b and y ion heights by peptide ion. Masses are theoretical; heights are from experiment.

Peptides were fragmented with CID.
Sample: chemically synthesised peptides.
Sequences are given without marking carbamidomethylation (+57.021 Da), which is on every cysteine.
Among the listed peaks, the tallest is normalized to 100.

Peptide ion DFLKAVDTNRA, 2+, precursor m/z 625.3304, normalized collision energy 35
263.1026   22 [b2+]
360.1990   2 [y3+]
376.1867   15 [b3+]
437.7407   32 [y8++]
461.2467   51 [y4+]
494.2827   20 [y9++]
504.2816   7 [b4+]
567.8170   35 [y10++]
575.3188   19 [b5+]
576.2736   34 [y5+]
580.8066   19 [b10++]
674.3872   11 [b6+]
675.3420   52 [y6+]
746.3792   100 [y7+]
789.4141   26 [b7+]
874.4741   24 [y8+]
987.5582   3 [y9+]

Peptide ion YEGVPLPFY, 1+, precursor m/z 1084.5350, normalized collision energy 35
329.1496   3 [y2+]
350.1347   2 [b3+]
426.2024   57 [y3+]
449.2031   3 [b4+]
539.2864   2 [y4+]
636.3392   100 [y5+]
659.3399   39 [b6+]
735.4076   2 [y6+]
756.3926   1 [b7+]
792.4291   6 [y7+]
903.4611   26 [b8+]
921.4716   1 [y8+]

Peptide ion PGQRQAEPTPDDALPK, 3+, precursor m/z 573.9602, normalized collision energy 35
244.1656   15 [y2+]
272.1605   4 [y5++]
283.1401   3 [b3+]
284.1535   6 [b5++]
319.6721   9 [b6++]
329.6740   3 [y6++]
357.2496   1 [y3+]
378.2003   32 [y7++]
384.1934   100 [b7++]
428.2867   14 [y4+]
432.7198   19 [b8++]
439.2412   4 [b4+]
477.2505   42 [y9++]
483.2436   65 [b9++]
531.7700   5 [b10++]
541.7719   8 [y10++]
543.3137   8 [y5+]
589.2834   5 [b11++]
638.3369   13 [b6+]
646.7969   26 [b12++]
658.3406   4 [y6+]
682.3155   9 [b13++]
719.3702   6 [y13++]
738.8575   21 [b14++]
755.3934   83 [y7+]
767.3795   72 [b7+]
783.3995   8 [y14++]
787.3839   3 [b15++]
811.9103   14 [y15++]
856.4411   8 [y8+]
953.4938   46 [y9+]
965.4799   6 [b9+]